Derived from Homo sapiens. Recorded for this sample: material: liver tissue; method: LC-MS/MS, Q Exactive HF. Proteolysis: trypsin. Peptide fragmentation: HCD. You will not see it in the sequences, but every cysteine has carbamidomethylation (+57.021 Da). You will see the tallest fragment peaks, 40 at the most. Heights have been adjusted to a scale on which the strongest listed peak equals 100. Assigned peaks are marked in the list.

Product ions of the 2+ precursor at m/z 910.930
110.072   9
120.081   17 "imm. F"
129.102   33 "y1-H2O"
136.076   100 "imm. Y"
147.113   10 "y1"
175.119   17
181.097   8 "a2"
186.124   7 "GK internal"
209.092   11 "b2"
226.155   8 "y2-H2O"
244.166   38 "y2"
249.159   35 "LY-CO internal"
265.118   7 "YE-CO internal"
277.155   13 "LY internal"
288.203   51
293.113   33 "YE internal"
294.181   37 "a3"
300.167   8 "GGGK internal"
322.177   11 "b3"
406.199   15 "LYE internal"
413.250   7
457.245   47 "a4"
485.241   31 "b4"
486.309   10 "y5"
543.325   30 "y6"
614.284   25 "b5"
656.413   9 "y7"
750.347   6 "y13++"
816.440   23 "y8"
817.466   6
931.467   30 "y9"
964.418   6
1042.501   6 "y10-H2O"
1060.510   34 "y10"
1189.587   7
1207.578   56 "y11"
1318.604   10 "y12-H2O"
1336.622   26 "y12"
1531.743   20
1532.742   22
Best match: [Gln->pyro-Glu]-QPLYEFEDCLGGGKPK (0.99)
Mods: cyclisation to pyroglutamate on the N-terminus; Chemical formula: C82H121N19O26S; Calculated monoisotopic mass: 1819.8451 Da; Explained intensity: 84%; Backbone bonds with an ion: 12 of 15; Residues whose order the peaks leave open: Q1-P2, G12-K14